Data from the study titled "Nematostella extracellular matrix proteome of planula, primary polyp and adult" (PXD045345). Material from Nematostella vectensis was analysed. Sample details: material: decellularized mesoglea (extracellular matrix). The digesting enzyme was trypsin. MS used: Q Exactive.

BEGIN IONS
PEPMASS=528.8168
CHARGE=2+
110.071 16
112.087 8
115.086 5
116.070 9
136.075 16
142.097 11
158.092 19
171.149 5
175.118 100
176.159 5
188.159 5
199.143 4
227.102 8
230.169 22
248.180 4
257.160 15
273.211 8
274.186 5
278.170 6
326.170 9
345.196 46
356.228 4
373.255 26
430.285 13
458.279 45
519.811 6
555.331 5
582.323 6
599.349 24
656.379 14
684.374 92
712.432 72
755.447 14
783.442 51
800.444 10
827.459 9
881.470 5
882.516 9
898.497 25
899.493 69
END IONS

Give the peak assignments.
175.118 [y1+] | 274.186 [y2+] | 373.255 [y3+] | 599.349 [y5+] | 712.432 [y6+] | 345.196 [b1+] | 458.279 [b2+] | 555.331 [b3+] | 684.374 [b4+] | 783.442 [b5+] | 882.516 [b6+] | 158.092 [y1-NH3+] | 257.160 [y2-NH3+] | 356.228 [y3-NH3+] | 582.323 [y5-NH3+] | 430.285 [a2+] | 656.379 [a4+] | 755.447 [a5+] | 519.811 [p-H2O++] | 171.149 [int VV-CO] | 199.143 [int VV] | 227.102 [int PE] | 326.170 [int PEV] | 112.087 [R-NH3 immonium] | 230.169 [cleaved tag]

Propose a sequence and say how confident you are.
(tmt)-DLPEVVR [strong]; or (tmt)-DIPEVVR [very weak]